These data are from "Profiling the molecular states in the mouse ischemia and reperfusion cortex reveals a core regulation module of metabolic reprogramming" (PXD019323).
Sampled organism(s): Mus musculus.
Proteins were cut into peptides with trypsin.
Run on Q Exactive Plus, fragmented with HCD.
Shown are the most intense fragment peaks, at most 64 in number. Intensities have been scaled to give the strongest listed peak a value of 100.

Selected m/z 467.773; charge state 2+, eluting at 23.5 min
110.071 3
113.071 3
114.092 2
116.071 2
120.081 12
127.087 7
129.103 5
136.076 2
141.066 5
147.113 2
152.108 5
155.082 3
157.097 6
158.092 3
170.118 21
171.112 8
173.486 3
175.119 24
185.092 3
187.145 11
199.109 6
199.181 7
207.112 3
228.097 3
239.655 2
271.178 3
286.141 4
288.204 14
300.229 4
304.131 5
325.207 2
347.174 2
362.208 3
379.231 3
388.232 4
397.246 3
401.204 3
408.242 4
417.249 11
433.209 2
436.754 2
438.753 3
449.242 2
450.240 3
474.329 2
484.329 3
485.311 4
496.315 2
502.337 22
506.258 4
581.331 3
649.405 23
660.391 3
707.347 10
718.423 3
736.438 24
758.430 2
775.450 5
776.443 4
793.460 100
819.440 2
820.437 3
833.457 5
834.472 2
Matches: {"VGEFK[hydroxyisobutyryl]LR": "90%"}
Mods: hydroxyisobutyrylation on K5; Calculated monoisotopic mass: 933.5284 Da; Cleavages seen: 5 of 6; Species: Achromobacter lyticus; Measured neutral mass: 933.531 Da; Stretches of unproven order: V1-G2
Ions assigned: 120.081: imm(F), 129.103: a2, 157.097: b2, 158.092: y1-NH3, 175.119: y1, 271.178: y2-NH3, 286.141: b3, 288.204: y2, 325.207: y4++, 433.209: b4, 484.329: y3-H2O, 485.311: y3-NH3, 502.337: y3, 649.405: y4